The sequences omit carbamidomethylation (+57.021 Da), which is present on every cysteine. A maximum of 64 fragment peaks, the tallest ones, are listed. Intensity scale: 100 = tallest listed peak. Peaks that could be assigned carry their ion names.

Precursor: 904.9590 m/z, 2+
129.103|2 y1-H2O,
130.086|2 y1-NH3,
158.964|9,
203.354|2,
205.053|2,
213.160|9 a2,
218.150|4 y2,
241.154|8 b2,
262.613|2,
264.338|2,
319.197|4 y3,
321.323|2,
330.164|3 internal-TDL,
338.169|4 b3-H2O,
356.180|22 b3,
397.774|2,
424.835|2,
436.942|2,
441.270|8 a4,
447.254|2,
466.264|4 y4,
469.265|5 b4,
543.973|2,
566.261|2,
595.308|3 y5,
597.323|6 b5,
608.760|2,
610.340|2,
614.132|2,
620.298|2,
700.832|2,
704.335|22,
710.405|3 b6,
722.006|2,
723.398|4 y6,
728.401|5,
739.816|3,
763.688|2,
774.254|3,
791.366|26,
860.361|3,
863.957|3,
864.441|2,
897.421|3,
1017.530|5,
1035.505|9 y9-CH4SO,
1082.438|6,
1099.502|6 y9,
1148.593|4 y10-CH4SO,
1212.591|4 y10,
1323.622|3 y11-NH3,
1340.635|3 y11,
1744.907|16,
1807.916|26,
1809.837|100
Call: (+26.02)-ITDLQLNM(+15.99)DKEFTAK 0.90
Calculated mass: 1807.9026 Da | Precursor error: +0.5 ppm | Precursor neutral mass: 1807.903 Da

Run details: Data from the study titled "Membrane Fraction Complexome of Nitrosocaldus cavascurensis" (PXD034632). The material is from Candidatus Nitrosocaldus cavascurensis. Sample conditions: material: cell membrane fraction; medium: freshwater medium with 1 mM ammonium chloride and 1 mM pyruvate; setting: bioreactor batch culture at 68 °C, pH 7.0; extract: n-dodecyl-beta-D-maltoside solubilized membrane proteins, blue-native PAGE gel bands. Digest: trypsin. MS instrument: Q Exactive HF. The software merged each recognised isotope cluster into one peak at charge 1.